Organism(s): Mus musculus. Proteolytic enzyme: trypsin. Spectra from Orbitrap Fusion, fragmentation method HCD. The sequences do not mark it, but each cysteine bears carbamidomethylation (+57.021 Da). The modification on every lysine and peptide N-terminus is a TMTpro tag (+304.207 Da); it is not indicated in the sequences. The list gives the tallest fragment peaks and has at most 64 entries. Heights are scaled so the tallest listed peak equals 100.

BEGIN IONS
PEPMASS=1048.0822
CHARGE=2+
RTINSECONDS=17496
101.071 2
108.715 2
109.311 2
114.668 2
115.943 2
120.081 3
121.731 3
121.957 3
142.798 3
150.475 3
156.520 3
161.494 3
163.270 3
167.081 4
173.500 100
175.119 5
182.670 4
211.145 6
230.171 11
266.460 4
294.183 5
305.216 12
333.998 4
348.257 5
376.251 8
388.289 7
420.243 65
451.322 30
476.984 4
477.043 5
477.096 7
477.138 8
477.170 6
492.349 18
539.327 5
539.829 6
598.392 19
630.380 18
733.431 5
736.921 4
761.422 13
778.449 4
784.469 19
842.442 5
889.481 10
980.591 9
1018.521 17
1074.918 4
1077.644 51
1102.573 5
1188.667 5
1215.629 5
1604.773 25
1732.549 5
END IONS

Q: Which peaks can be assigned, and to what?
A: immonium Q 101.071, immonium F 120.081, PL internal 211.145, PPV internal 294.183, cleaved tag 305.216, b1 420.243, y1 451.322, y6^2 539.327, y6^2 13C 539.829, y2 598.392, b3 630.380, a4 733.431, b4 761.422, y3 784.469, b5 889.481, y5 980.591, b6 1018.521, y6 1077.644

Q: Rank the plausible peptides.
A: DPLMQEPPVWFK
Chance of being right: 0.99

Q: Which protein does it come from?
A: Sigma intracellular receptor 2 (Tmem97, Q8VD00), residues 56 to 67.

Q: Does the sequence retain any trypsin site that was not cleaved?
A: No missed cleavages.